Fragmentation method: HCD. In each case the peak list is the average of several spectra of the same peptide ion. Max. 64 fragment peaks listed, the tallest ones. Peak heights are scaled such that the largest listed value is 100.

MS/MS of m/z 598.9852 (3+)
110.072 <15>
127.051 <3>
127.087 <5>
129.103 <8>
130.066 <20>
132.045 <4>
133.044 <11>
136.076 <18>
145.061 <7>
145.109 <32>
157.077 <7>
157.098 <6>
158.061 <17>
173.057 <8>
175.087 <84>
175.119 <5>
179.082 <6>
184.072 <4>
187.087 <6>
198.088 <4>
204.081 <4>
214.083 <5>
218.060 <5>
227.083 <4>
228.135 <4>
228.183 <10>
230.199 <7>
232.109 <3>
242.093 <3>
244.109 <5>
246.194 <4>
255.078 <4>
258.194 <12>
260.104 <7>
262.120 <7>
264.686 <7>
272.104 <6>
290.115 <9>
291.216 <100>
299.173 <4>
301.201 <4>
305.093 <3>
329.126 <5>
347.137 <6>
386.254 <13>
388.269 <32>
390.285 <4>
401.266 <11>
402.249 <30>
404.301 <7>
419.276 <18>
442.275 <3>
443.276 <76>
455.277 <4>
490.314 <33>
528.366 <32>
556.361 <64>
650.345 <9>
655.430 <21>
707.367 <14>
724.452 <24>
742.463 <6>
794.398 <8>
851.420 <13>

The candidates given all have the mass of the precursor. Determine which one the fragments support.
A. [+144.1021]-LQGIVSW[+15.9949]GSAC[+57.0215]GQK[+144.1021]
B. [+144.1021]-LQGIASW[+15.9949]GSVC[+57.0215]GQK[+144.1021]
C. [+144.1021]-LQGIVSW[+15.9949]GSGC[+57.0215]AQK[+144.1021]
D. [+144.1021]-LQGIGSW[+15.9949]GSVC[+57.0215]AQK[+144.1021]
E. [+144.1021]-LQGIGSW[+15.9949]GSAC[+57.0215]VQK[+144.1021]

Candidate C.

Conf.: 0.99
Identified fragments:
int. GS-H2O	127.051
imm. C(cam)	133.044
int. GS	145.061
cleaved tag	145.109
int. GC[+57.0215]	218.060
a1	230.199
int. W[+15.9949]G-CO	232.109
b1	258.194
int. W[+15.9949]G	260.104
int. SW[+15.9949]-CO	262.120
int. SW[+15.9949]-H2O	272.104
int. SW[+15.9949]	290.115
y1	291.216
int. QGI	299.173
int. SGC[+57.0215]	305.093
int. SW[+15.9949]G-H2O	329.126
int. SW[+15.9949]G	347.137
b2	386.254
y2-H2O	401.266
y2-NH3	402.249
y2	419.276
b3	443.276
y3	490.314
a4	528.366
b4	556.361
y4	650.345
b5	655.430
y5	707.367
b6-H2O	724.452
b6	742.463
y6	794.398
y7	851.420